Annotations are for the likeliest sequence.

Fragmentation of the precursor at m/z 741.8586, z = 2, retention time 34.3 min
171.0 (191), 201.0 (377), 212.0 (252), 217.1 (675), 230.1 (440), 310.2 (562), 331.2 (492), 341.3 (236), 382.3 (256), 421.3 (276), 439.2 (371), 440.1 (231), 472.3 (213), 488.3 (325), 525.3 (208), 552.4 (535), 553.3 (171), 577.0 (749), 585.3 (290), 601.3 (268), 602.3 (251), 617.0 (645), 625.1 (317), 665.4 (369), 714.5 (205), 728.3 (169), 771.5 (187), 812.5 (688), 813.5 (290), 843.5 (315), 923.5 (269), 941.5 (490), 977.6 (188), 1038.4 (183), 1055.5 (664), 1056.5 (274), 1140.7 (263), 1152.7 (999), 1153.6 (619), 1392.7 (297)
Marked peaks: y2 +YK 310.2; y3 +E 439.2; y4 +I 552.4; y5 +I 665.4; y6 +F 812.5; y7 +E 941.5; y8 +N 1055.5; y9 +P 1152.7; y9^2 577.0; b2 +TD 217.1; b3 +N 331.2; y3-H2O 421.3; y7-H2O 923.5; y8-NH3 1038.4; b5-NH3 525.3; y4 13C 553.3; y6 13C 813.5; y8 13C 1056.5; y9 13C 1153.6
Rank 1: TDNPNEFIIEYK - very strong, 99%
Mods: none
Molecular formula: C67H99N15O23
Theoretical neutral mass: 1481.7038 Da
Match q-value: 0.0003

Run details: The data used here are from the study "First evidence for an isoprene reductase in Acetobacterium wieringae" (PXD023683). Protein cleavage by trypsin. Acquisition: HCD on Orbitrap Fusion Lumos. Fragment m/z values are accurate only to about 0.5.